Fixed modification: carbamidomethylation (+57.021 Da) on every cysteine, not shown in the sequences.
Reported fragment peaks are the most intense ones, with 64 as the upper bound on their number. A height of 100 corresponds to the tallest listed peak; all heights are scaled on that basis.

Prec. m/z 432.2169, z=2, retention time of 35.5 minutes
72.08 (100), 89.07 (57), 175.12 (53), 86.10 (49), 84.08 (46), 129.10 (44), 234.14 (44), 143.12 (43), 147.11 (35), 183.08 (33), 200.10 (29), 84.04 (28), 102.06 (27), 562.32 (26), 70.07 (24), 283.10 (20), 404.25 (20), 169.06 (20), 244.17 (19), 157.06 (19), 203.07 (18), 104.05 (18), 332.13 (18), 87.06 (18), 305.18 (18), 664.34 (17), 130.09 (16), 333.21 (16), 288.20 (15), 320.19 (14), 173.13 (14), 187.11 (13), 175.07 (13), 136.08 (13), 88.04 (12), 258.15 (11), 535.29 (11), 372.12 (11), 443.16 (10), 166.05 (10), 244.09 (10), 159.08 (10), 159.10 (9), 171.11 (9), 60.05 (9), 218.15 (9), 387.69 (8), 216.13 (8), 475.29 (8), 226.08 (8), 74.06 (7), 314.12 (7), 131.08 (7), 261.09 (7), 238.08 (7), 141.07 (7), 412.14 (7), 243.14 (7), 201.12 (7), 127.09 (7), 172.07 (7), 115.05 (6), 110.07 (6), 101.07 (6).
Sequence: AQEMAVSK
ID confidence: secure
Theoretical neutral mass: 862.4219 Da
Stretches of unproven order: A1-Q2
Fragment annotation:
- 147.11: y1
- 234.14: y2
- 333.21: y3
- 404.25: y4
- 535.29: y5
- 664.34: y6
- 200.10: b2
- 129.10: y1-H2O
- 130.09: y1-NH3
- 216.13: y2-H2O
- 387.69: y7-H2O²⁺
- 183.08: b2-NH3
- 443.16: b4-NH3
- 258.15: internal AVS
- 314.12: internal EMA-H2O
- 332.13: internal EMA
- 60.05: imm S
- 72.08: imm V
- 84.04: imm E-H2O
- 84.08: imm K-NH3
- 101.07: imm Q
- 102.06: imm E
- 104.05: imm M

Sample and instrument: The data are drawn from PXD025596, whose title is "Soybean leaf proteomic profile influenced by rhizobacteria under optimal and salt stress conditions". The sample material stems from Glycine max. Sample details: material: leaf; setting: growth chamber, vermiculite; time: 28 days after planting. Proteolytic enzyme: trypsin. Analysis was carried out on Q Exactive HF.